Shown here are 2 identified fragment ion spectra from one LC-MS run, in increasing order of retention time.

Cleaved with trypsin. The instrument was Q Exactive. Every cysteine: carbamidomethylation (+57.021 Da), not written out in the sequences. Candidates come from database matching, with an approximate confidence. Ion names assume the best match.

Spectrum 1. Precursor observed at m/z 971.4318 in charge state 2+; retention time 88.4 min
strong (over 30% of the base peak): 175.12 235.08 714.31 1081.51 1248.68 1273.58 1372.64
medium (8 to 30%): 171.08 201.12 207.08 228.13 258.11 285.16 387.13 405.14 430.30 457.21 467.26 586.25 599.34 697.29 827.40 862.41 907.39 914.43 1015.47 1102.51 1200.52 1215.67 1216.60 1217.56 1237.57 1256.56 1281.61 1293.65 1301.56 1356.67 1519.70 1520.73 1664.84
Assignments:
m/z 171.08: b2-64
m/z 201.12: SI internal
m/z 207.08: a2
m/z 235.08: b2
m/z 258.11: b3-64
m/z 405.14: b4-18
m/z 457.21: y3
m/z 586.25: y4
m/z 697.29: y5-17
m/z 714.31: y5
m/z 827.40: y6
m/z 914.43: y7
m/z 1015.47: y8
m/z 1102.51: y9
m/z 1256.56: y11-17
m/z 1273.58: y11
m/z 1372.64: y12
m/z 1519.70: y13
Match: M[Oxidation]SSTFVGNSTSIQEM[Dioxidation]FK
Confidence: good, 90%
Monoisotopic mass: 1940.8496 Da | Precursor error: -0.3 ppm | Backbone bonds with an ion: 11 of 16 | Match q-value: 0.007 | Order not shown by the fragments: M1-S2, S3-T4, G7-N8, M15-K17

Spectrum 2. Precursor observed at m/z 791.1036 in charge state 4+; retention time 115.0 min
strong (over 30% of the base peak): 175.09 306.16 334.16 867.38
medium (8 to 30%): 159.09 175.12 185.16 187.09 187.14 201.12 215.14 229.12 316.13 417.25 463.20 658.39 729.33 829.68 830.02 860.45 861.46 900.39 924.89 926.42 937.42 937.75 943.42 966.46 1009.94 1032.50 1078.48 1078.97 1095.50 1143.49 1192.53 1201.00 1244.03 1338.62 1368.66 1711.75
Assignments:
m/z 159.09: W immonium
m/z 175.12: y1
m/z 201.12: IS internal
m/z 229.12: EV internal
m/z 306.16: a2
m/z 334.16: b2
m/z 417.25: y3
m/z 463.20: b3
m/z 658.39: y5
m/z 829.68: y22(3+)
m/z 830.02: y22(3+) iso1
m/z 860.45: y7
m/z 867.38: y23(3+)
m/z 900.39: y24(3+)
m/z 924.89: y16(2+)
m/z 943.42: y25(3+)
m/z 1009.94: y18(2+)
m/z 1032.50: y9
m/z 1078.48: y19(2+)
m/z 1192.53: y10
m/z 1244.03: y22(2+)
m/z 1711.75: y15
Match: FWEVISDEHGIDPTGTYCGDSDLQLER with a sodium ion in place of a proton (+21.982 Da); the site is not settled
Confidence: good, 90%